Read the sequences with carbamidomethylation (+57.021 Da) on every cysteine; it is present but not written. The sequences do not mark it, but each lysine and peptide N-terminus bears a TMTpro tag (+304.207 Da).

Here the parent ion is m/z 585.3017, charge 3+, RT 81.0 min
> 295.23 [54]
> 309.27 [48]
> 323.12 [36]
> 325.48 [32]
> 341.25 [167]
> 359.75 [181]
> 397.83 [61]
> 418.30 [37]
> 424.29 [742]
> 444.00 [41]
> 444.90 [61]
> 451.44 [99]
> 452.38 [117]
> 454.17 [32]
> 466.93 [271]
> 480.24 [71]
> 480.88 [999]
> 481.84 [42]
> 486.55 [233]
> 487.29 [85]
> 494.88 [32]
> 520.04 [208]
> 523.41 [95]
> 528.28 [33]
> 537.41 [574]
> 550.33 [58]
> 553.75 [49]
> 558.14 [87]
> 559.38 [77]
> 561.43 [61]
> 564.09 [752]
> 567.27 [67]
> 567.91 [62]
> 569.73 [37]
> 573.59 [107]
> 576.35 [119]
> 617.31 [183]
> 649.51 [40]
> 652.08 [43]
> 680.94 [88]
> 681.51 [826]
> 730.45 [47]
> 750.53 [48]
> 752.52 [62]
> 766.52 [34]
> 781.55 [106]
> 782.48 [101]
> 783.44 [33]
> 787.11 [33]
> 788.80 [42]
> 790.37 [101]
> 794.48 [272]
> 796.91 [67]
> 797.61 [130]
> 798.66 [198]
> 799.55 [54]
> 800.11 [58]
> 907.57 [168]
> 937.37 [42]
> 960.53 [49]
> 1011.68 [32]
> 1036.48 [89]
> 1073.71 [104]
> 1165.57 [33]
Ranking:
1. FHEEILPM[+15.9949]FDR [99%]
Mods: oxidation on M8; Cleavages seen: 7 of 10; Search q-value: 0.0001
Matched peaks:
b2(2+)	295.23
y5(2+)	341.25
b3(2+)	359.75
y6(2+)	397.83
a1 or b4(2+)	424.29
b1	452.38
b5(2+)	480.88
b6(2+)	537.41
a2	561.43
y4-17	567.27
y10(2+)	652.08
y5	681.51
b10-18(2+)	781.55
b10(2+)	790.37
y6	794.48
y7	907.57
b5	960.53
y8	1036.48
b6	1073.71
y9	1165.57

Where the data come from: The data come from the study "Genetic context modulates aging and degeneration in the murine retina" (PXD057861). The sample was taken from Mus musculus. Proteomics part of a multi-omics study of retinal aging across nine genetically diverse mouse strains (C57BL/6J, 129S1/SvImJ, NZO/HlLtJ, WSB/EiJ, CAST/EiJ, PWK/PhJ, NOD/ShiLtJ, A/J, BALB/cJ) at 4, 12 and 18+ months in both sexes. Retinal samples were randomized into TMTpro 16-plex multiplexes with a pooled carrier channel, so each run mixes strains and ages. Recorded for this sample: material: retina; mixed conditions: nine mouse strains at 4, 12 and 18 months, both sexes, plus pooled carrier channel. Proteins were digested with trypsin. The spectra come from Orbitrap Eclipse, and fragmentation was by CID. Fragment masses are of low resolution, good to about 0.5 m/z.